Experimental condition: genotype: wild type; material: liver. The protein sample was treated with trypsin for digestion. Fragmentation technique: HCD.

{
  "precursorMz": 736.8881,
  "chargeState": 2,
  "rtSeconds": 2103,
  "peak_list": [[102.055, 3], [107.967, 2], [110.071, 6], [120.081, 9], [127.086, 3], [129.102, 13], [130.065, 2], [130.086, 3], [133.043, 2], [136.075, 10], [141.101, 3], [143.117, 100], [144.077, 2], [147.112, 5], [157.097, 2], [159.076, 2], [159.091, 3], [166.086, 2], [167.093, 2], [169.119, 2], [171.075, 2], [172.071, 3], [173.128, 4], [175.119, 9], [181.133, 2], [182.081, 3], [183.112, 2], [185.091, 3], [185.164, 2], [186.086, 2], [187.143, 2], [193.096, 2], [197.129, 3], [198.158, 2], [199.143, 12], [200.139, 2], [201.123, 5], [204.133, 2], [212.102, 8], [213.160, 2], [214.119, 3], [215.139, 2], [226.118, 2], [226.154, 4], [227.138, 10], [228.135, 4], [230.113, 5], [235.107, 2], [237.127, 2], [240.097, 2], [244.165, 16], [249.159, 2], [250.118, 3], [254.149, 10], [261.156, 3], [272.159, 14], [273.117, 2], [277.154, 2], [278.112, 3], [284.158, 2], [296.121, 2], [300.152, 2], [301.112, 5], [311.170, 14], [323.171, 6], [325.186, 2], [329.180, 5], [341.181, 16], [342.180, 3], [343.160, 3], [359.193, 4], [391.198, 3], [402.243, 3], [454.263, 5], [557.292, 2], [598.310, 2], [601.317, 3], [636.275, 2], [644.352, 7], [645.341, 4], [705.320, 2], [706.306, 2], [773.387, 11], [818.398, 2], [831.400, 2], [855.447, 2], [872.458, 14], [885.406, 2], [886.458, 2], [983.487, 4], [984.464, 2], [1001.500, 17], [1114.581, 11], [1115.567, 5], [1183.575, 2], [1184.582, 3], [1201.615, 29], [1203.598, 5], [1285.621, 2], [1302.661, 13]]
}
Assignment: [Carbamidomethyl]-ITSLEVENQNLR [85%]
Theoretical neutral mass: 1471.7631 Da | Precursor mass error: -1.0 ppm | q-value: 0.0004
Matched peaks:
immonium E	102.06
a1	143.12
int SL-CO	173.13
y1	175.12
int SL-H2O	183.11
int NL-CO	200.14
int SL	201.12
int NL	228.14
a2	244.17
b2-H2O	254.15
b2	272.16
b3-H2O	341.18
int VEN	343.16
b3	359.19
y3	402.24
b4-H2O	454.26
b5	601.32
y5	644.35
y6	773.39
y7	872.46
y8-H2O	983.49
y8-NH3	984.46
y8	1001.50
y9	1114.58
y10-NH3	1184.58
y10	1201.62
y11-NH3	1285.62
y11	1302.66